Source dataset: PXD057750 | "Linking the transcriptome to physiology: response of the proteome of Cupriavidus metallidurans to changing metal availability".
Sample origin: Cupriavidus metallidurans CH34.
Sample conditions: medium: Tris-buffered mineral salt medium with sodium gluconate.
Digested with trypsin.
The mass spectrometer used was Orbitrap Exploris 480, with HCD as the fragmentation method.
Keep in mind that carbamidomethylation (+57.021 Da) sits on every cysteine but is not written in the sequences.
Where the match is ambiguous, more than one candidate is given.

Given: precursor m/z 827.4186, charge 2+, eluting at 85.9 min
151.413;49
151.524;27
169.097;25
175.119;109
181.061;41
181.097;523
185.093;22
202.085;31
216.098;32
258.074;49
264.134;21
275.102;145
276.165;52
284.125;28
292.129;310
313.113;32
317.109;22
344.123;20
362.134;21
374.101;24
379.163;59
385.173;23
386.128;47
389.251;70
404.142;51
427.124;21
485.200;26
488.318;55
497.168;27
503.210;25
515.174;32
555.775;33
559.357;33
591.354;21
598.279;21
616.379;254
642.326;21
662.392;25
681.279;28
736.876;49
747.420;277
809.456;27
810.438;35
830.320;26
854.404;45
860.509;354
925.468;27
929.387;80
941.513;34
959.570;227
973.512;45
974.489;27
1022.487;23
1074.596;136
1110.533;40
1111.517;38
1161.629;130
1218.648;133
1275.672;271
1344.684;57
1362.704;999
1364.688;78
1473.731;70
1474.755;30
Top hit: YQSGGSDVLMGAVITR, 0.99
Formula: C70H116N20O24S; Matched intensity: 68%; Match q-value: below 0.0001; Observed mass: 1652.823 Da
Marked peaks: 175.119: y1, 216.098: internal-QS, 264.134: a2, 275.102: b2-NH3, 276.165: y2, 292.129: b2, 317.109: internal-GGSD, 362.134: b3-NH3, 379.163: b3, 389.251: y3, 488.318: y4, 559.357: y5, 616.379: y6, 736.876: y15-H2O^2, 747.420: y7, 860.509: y8, 959.570: y9, 1074.596: y10, 1161.629: y11, 1218.648: y12, 1275.672: y13, 1344.684: y14-H2O, 1362.704: y14, 1473.731: y15-NH3
Probable second peptide in the scan: VPGETNTDDLSPAPDATTRPDIPM[Oxidation]HALAM[Oxidation]LK, charge 4, m/z 827.40; its peaks: 591.354: y5, 598.279: b6, 662.392: y6, 929.387: b9